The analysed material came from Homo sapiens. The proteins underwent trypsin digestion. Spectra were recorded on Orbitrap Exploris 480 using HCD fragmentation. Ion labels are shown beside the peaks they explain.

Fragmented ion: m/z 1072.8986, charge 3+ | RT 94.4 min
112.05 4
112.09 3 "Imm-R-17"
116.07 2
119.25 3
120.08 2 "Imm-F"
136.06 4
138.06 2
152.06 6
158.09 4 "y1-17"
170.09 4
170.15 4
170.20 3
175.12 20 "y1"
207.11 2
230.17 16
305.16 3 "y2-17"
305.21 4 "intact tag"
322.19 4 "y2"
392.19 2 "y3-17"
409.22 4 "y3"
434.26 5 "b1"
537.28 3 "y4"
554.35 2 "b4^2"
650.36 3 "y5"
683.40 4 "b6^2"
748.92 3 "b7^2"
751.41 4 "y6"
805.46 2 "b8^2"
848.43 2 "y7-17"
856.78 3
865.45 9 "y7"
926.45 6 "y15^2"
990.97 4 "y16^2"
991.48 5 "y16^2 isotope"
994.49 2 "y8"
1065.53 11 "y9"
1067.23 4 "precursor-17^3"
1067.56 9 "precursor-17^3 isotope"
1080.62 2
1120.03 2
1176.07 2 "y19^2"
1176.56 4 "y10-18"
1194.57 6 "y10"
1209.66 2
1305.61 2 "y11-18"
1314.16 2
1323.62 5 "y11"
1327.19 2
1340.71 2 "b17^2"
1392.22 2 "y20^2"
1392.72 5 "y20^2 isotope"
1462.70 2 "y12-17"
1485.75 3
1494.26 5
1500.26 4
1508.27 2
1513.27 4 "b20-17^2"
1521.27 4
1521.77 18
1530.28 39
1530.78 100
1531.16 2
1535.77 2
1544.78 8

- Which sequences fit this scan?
  [+304.2071]-EK[+304.2071]LQEEMLQREEAENTLQSFR
Conf.: confident, 99%